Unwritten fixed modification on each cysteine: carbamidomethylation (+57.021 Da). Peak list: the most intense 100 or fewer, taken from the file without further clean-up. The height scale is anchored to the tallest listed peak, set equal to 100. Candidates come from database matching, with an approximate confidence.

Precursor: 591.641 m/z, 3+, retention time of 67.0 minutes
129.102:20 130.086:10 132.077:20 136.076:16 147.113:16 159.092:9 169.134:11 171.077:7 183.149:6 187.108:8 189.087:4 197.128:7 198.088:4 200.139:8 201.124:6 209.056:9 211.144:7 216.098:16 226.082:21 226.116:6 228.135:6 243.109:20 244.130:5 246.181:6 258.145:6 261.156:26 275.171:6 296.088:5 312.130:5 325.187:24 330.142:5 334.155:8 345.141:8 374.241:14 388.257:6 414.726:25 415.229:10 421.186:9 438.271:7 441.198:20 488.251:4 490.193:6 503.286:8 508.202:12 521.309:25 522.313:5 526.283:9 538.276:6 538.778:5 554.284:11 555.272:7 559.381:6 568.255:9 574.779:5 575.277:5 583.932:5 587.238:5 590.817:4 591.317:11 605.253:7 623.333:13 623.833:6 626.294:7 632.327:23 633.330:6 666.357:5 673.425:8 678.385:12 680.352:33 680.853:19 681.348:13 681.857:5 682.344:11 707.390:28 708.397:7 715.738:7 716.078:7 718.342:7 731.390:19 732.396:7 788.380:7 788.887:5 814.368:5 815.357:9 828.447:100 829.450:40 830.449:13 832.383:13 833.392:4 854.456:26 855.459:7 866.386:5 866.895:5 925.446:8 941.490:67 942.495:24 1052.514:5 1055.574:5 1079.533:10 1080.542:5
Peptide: NTEYPLNLPVEDIQK
Estimated probability: 99%
Mods: none
Matched intensity: 43%
Bonds covered: 13 of 14
Protein match: MORC family CW-type zinc finger protein 3 (MORC3, Q14149)
Residues: 390-404
Measured neutral mass: 1771.901 Da
Stretches of unproven order: N1-T2
Assignments:
y1: 147.113
y2: 275.171
y3: 388.257
y4: 503.286
y5: 632.327
y6: 731.390
y7: 828.447
y7++: 414.726
y9: 1055.574
b2: 216.098
b3: 345.141
b4: 508.202
b5: 605.253
b6: 718.342
b7: 832.383
y1-H2O: 129.102
y1-NH3: 130.086
y2-NH3: 258.145
b2-H2O: 198.088
b4-H2O: 490.193
b5-H2O: 587.238
b7-H2O: 814.368
b7-NH3: 815.357
internal PLN: 325.187
internal PLNL: 438.271
internal PVED: 441.198
internal YPLN: 488.251
internal PVEDI: 554.284
internal PVEDIQ: 682.344
imm. Y: 136.076
y7++ iso1: 415.229
y5 iso1: 633.330
y6 iso1: 732.396
y7 iso1: 829.450
y7 iso2: 830.449
b7 iso1: 833.392

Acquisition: The specimen is from Homo sapiens. Experimental condition: strain: U2OS; treatment: hydroxyurea; time: 24 h; extract: His10-SUMO-2 conjugate purification (denaturing). Proteins were proteolysed with trypsin. Spectra were acquired by HCD fragmentation.